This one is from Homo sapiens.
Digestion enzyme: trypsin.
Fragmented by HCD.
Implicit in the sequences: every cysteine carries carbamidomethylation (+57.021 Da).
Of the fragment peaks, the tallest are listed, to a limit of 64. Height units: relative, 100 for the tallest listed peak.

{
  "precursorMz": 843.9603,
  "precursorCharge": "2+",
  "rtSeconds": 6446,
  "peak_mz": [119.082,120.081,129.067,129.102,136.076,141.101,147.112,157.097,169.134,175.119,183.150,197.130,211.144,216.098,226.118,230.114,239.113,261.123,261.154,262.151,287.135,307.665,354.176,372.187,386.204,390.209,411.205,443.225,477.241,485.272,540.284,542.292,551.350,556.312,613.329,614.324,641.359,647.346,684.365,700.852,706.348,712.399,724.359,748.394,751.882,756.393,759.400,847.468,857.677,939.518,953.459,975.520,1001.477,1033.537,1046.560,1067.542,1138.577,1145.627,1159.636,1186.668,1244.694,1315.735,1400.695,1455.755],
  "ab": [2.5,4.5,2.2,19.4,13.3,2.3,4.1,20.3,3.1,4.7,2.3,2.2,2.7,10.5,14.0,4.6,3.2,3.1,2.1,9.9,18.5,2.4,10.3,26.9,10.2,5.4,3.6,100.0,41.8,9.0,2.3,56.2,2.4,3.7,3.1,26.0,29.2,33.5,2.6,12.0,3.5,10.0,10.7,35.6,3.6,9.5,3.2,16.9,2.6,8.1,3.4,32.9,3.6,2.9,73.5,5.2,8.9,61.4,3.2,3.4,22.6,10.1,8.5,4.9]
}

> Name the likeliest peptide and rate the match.
[Carbamyl]-ISQAVVAQVTGISQSR (confident)

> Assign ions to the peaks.
129.102 is a1, 157.097 is b1, 175.119 is y1, 216.098 is int SQ, 226.118 is b2-H2O, 262.151 is y2, 287.135 is int SQA, 354.176 is b3-H2O, 372.187 is b3, 386.204 is int SQAV, 390.209 is y3, 443.225 is b4, 477.241 is y4, 542.292 is b5, 641.359 is b6, 647.346 is y6, 712.399 is b7, 748.394 is y7, 847.468 is y8, 939.518 is b9, 975.520 is y9, 1046.560 is y10, 1145.627 is y11, 1244.694 is y12, 1315.735 is y13